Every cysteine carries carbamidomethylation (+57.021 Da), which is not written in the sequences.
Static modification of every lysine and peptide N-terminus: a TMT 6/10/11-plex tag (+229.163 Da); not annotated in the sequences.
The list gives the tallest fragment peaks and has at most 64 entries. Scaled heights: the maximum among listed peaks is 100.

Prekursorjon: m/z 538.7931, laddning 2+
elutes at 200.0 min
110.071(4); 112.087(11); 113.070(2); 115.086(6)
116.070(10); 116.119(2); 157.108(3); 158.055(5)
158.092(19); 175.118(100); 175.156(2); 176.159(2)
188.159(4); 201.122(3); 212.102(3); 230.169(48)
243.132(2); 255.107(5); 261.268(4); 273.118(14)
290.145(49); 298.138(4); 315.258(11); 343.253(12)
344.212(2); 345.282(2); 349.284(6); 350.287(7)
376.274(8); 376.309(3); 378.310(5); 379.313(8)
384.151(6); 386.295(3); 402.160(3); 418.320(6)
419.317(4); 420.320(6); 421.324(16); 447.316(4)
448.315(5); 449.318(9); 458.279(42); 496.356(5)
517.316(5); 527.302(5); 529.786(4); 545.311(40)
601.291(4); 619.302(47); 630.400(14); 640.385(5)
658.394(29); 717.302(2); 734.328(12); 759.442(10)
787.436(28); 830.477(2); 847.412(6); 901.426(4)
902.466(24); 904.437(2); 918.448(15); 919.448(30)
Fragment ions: y1 (175.118), y2 (290.145), y5 (619.302), y6 (734.328), b1 (343.253), b2 (458.279), b3 (545.311), b4 (658.394), b5 (787.436), b6 (902.466), y1-H2O (157.108), y1-NH3 (158.092), y2-NH3 (273.118), y3-NH3 (402.160), y5-H2O (601.291), y6-NH3 (717.302), b3-H2O (527.302), b4-H2O (640.385), a1 (315.258), a3 (517.316), a4 (630.400), a5 (759.442), precursor-H2O²⁺ (529.786), SL internal (201.122), LE internal (243.132), Imm-R-NH3 (112.087), tag ion (230.169)
Putative peptide: IDSLEDR, confident
Formula: C42[13C]4H78N11[15N]O17; Theoretical neutral mass: 1075.5712 Da; Precursor error: +0.4 ppm; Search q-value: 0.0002; Protein: Dynein regulatory complex subunit 3 (DRC3, A8IVX2); Residues: 464-470; Protein's organism: Chlamydomonas reinhardtii; Measured neutral mass: 1075.572 Da

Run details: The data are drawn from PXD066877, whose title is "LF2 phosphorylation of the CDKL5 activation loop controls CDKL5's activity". Species: Chlamydomonas reinhardtii. The sample: method: TMT 6-plex, Q Exactive Plus. Digested with trypsin. Peptide fragmentation: HCD.